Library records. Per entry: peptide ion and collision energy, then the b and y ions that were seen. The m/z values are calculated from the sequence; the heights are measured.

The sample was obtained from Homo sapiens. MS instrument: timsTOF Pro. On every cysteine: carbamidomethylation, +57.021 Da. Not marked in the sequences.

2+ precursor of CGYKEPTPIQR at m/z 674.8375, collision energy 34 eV
303.178	18	y2
381.123	18	b3
513.314	29	y4
614.362	28	y5
638.260	43	b5
711.415	100	y6
735.313	11	b6
840.457	23	y7
968.552	4	y8

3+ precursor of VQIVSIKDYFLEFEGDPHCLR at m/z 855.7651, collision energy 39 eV
228.134	100	b2
288.203	36	y2
341.218	45	b3
341.676	34	y5^2
427.701	61	y7^2
440.287	25	b4
448.234	37	y3
527.319	25	b5
565.756	44	y9^2
585.293	34	y4
597.332	16	b10^2
630.277	32	y10^2
640.403	8	b6
682.345	68	y5
686.819	48	y11^2
797.372	47	y6
854.394	56	y7
856.451	44	b14^2
963.446	21	y15^2
983.436	9	y8
1019.988	30	y16^2
1046.588	47	b9
1063.504	7	y17^2
1113.038	64	y18^2
1130.505	40	y9
1169.580	25	y19^2
1193.656	7	b10
1233.610	23	y20^2
1259.547	68	y10

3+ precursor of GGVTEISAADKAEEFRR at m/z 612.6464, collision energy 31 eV
315.166	15	b4
478.288	5	y3
515.264	20	b11^2
525.770	22	y8^2
557.293	7	b6
561.289	40	y9^2
596.807	22	y10^2
640.323	88	y11^2
696.865	100	y12^2
761.386	52	y13^2
811.910	42	y14^2
861.444	19	y15^2

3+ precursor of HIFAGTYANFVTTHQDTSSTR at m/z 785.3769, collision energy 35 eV
276.167	78	y2
469.256	17	b4
526.277	41	b5
551.278	40	y5
561.772	55	b10^2
567.263	88	y10^2
666.305	38	y6
780.883	97	b14^2
790.388	43	b7
794.364	64	y7
861.425	98	b8
864.403	40	y15^2
931.423	90	y8
943.437	93	y17^2
975.468	21	b9
978.956	100	y18^2
1032.470	22	y9
1052.490	71	y19^2
1109.032	40	y20^2
1122.537	22	b10

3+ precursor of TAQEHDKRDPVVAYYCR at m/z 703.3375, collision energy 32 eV
301.151	100	b3
335.150	73	y2
483.741	58	b8^2
514.255	73	y8^2
541.255	74	b9^2
567.252	33	b5
589.781	44	b10^2
639.315	86	b11^2
649.819	25	y10^2
661.276	44	y4
682.279	19	b6
688.849	22	b12^2
713.867	61	y11^2
724.368	95	b13^2
732.313	54	y5
771.380	46	y12^2
805.900	70	b14^2
810.374	20	b7
831.382	65	y6
839.910	47	y13^2
904.431	84	y14^2
930.450	28	y7
966.475	23	b8
968.460	80	y15^2
1003.979	51	y16^2
1027.503	48	y8
1081.502	26	b9
1142.530	13	y9

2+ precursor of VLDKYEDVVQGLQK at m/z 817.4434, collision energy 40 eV
213.160	21	b2
275.171	32	y2
328.187	21	b3
388.255	26	y3
445.277	49	y4
456.282	100	b4
573.336	51	y5
619.345	58	b5
672.404	43	y6
748.388	28	b6
771.472	41	y7
863.415	71	b7
886.499	4	y8
962.483	25	b8
1015.542	32	y9
1061.551	12	b9
1178.605	18	y10
1246.631	4	b11
1306.700	21	y11
1359.715	24	b12
1421.727	9	y12